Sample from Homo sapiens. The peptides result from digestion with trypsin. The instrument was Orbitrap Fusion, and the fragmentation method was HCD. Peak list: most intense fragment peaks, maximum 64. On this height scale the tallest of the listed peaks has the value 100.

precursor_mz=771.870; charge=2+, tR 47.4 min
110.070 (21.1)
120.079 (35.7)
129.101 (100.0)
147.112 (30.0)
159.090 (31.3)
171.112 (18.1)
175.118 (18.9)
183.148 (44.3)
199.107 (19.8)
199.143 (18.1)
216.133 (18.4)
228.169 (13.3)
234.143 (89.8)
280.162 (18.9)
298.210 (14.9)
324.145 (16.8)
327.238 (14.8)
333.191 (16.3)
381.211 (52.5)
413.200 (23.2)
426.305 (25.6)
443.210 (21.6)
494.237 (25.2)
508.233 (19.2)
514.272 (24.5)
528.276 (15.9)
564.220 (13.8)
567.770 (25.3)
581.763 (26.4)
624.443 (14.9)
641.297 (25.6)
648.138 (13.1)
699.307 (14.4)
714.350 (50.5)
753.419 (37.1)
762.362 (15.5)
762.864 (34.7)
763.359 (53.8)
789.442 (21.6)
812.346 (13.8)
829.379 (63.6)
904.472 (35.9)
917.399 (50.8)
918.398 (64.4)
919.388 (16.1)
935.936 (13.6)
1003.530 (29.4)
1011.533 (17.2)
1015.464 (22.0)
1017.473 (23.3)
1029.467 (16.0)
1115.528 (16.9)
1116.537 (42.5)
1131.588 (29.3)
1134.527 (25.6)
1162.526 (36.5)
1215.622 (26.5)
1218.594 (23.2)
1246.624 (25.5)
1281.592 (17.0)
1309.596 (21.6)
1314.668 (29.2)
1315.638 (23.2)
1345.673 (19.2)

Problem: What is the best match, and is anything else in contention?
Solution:
* NRKDAEDWFFSK | 99%

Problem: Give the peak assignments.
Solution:
| m/z | ion |
|---|---|
| 147.112 | y1 |
| 234.143 | y2 |
| 381.211 | y3 |
| 528.276 | y4 |
| 1029.467 | y8 |
| 514.272 | b4 |
| 714.350 | b6 |
| 829.379 | b7 |
| 1015.464 | b8 |
| 508.233 | b8 2+ |
| 1162.526 | b9 |
| 581.763 | b9 2+ |
| 1309.596 | b10 |
| 129.101 | y1-H2O |
| 216.133 | y2-H2O |
| 812.346 | b7-NH3 |
| 1134.527 | a9 |
| 1281.592 | a10 |
| 762.864 | precursor-H2O 2+ |
| 763.359 | precursor-NH3 2+ |
| 120.079 | imm F |
| 159.090 | imm W |

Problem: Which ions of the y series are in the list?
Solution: y1, y2, y3, y4 and y8.

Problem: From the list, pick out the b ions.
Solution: b4, b6, b7, b8, b9 and b10.